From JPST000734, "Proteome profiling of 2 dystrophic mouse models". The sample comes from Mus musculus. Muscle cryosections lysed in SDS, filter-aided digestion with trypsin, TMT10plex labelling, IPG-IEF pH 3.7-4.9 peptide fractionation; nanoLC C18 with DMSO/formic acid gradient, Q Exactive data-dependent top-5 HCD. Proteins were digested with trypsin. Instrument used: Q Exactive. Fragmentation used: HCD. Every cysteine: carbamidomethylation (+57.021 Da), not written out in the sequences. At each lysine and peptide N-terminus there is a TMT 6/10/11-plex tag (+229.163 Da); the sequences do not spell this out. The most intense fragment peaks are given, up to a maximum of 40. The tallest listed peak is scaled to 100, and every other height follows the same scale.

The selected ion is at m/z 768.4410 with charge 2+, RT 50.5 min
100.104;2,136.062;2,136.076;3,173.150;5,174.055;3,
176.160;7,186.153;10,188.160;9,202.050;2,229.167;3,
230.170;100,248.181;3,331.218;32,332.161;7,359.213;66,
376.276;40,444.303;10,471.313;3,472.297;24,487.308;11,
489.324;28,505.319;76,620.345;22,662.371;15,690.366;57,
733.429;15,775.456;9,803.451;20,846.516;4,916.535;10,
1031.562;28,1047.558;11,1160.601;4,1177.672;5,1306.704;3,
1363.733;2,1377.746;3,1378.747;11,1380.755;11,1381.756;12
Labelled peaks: 230.17 whole tag; 331.22 a1; 332.16 int(LW(diox)); 359.21 b1; 376.28 y1; 444.30 a2; 472.30 b2; 487.31 y2-H2O; 505.32 y2; 620.35 y3; 662.37 a3; 690.37 b3; 733.43 y4; 775.46 a4; 803.45 b4; 846.52 y5; 916.54 b5; 1031.56 b6; 1047.56 y6-NH3; 1160.60 b7; 1177.67 y7
Candidate sequences:
* ELW(diox)IIDEK, probability 90%
Modifications: dioxidation on W3
Calculated mass: 1534.8649 Da
Precursor mass error: +1.7 ppm
Matched intensity: 82%
Backbone bonds with an ion: 7 of 7
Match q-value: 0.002
Protein match: Electron transfer flavoprotein-ubiquinone oxidoreductase, mitochondrial (Etfdh, Q921G7)
Position in protein: 276-283
Taxon: Mus musculus
Measured neutral mass: 1534.867 Da